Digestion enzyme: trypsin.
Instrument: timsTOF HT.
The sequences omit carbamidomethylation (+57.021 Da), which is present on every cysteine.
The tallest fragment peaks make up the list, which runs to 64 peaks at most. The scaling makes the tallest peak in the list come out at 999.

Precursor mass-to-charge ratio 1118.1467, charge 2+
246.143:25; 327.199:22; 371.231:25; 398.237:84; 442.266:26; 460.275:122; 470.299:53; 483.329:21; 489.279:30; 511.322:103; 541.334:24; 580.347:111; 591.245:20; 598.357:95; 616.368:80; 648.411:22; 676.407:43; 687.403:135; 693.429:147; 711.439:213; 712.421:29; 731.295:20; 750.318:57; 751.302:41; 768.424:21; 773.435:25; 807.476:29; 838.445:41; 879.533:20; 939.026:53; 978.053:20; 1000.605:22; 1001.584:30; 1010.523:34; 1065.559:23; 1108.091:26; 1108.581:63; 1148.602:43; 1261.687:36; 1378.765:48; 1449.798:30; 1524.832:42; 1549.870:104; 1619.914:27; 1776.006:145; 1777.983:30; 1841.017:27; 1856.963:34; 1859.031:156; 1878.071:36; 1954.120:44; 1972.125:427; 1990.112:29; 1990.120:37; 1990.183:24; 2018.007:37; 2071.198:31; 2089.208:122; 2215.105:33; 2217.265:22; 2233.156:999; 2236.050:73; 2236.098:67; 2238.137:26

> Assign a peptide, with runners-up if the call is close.
  IVNAISLPAQSAGNLVAGVTIVQ: high, 99%

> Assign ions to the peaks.
246.143 (y2); 460.275 (y4); 616.368 (y6); 687.403 (y7); 1524.832 (y16); 327.199 (b3); 398.237 (b4); 511.322 (b5); 598.357 (b6); 711.439 (b7); 879.533 (b9); 1449.798 (b15); 1619.914 (b17); 1776.006 (b19); 1990.120 (b21); 2089.208 (b22); 442.266 (y4-H2O); 541.334 (y5-H2O); 580.347 (b6-H2O); 693.429 (b7-H2O); 1859.031 (b20-H2O); 1972.125 (b21-H2O); 2071.198 (b22-H2O); 483.329 (a5); 371.231 (internal GVTI)

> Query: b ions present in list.
b3, b4, b5, b6, b7, b9, b15, b17, b19, b21 and b22.

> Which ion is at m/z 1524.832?
The signal at m/z 1524.832 is annotated y16: the last 16 residues (PAQSAGNLVAGVTIVQ), charge 1+.

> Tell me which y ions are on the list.
y2, y4, y6, y7 and y16.